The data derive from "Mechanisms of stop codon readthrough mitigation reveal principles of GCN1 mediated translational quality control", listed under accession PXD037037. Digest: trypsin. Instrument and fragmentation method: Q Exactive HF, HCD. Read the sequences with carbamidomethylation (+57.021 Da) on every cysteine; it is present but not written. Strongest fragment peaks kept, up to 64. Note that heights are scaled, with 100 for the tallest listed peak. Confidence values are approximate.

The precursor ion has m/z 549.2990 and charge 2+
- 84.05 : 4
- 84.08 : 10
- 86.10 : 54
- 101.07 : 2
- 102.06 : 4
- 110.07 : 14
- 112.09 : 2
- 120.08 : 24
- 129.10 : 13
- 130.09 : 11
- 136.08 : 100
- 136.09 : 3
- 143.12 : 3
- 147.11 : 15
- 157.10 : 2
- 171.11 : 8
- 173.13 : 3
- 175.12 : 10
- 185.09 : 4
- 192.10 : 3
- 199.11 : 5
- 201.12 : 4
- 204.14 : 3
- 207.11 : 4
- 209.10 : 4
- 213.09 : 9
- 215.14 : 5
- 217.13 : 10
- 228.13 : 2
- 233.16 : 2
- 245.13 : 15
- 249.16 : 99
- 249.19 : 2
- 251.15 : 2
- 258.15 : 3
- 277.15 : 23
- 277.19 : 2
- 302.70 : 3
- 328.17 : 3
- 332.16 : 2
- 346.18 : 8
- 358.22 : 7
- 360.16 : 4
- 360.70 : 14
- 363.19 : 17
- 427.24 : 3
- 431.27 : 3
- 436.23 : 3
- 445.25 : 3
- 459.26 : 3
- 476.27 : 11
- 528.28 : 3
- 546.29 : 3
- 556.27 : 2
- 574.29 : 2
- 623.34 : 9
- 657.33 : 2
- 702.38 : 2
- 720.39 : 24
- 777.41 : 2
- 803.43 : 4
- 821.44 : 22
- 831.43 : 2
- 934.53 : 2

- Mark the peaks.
  y1 at 147.11, y3 at 363.19, y4 at 476.27, y5 at 623.34, y6 at 720.39, y6^2 at 360.70, y7 at 821.44, y8 at 934.53, b2 at 277.15, y1-H2O at 129.10, y1-NH3 at 130.09, y2-H2O at 258.15, y6-H2O at 702.38, y7-H2O at 803.43, a2 at 249.16, int. TP-CO at 171.11, int. LS-CO at 173.13, int. TP at 199.11, int. LS at 201.12, int. IT at 215.14, int. PF-CO at 217.13, int. PF at 245.13, int. TPF-H2O at 328.17, int. TPF at 346.18, int. PFLS at 445.25, int. ITPF at 459.26, int. PFLSE at 574.29, immonium E-H2O at 84.05, immonium K-NH3 at 84.08, immonium L/I at 86.10, immonium E at 102.06, immonium F at 120.08, immonium Y at 136.08

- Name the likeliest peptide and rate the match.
    YITPFLSEK [firm]

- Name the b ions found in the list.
  b2.

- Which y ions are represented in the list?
  y1, y3, y4, y5, y6, y7 and y8.